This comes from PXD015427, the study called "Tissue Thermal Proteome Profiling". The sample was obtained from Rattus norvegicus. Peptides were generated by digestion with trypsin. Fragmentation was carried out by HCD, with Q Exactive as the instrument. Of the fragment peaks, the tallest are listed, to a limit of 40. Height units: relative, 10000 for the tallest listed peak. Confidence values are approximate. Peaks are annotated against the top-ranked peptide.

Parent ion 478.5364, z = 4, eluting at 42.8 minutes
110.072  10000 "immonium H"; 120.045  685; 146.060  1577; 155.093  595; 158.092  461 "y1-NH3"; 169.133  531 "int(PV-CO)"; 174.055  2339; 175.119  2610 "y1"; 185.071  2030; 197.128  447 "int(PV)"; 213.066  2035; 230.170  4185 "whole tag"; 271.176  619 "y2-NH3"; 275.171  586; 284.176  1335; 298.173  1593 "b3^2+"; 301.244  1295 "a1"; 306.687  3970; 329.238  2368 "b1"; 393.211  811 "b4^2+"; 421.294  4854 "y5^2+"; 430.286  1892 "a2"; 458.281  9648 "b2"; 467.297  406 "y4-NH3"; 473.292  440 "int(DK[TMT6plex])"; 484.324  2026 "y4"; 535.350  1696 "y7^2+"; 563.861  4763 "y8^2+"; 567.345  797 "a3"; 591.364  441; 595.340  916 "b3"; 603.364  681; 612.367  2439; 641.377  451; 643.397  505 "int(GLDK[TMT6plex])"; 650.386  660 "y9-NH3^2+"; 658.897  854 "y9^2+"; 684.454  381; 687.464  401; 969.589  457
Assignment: [TMT6plex]-VEHW[Trp->Kynurenin]GLDK[TMT6plex]PVLR
Match confidence: 90%
Modifications: a TMT 6/10/11-plex tag on the N-terminus, oxidation to kynurenine on W4 and a TMT 6/10/11-plex tag on K8
Formula: C82[13C]8H145N21[15N]2O22
Bonds covered: 8 of 11
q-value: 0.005
Source protein: MHC class II antigen (BA1, Q5UT87)
Order not shown by the fragments: L6-D7, P9-L11